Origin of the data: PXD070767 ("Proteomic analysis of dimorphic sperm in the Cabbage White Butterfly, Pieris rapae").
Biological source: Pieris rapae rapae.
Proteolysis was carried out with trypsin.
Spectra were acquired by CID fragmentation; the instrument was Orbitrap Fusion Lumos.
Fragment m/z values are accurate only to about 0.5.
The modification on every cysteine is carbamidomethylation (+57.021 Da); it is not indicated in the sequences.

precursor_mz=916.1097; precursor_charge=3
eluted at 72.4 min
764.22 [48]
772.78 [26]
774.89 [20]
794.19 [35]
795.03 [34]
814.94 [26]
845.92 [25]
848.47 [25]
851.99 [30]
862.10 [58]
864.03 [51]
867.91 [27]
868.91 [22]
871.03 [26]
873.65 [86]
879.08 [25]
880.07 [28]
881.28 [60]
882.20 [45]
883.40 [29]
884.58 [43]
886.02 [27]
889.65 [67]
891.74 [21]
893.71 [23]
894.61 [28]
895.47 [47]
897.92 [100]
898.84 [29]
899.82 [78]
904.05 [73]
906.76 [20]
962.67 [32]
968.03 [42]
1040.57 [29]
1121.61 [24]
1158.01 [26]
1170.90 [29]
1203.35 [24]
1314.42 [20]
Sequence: SGPYGQIFRPDNIVYGSTGAGNNYAK
Estimated probability: 60%
Measured neutral mass: 2745.307 Da
Fragment assignments: 772.78 -> b14++; 794.19 -> y8+; 871.03 -> y17++; 895.47 -> y9+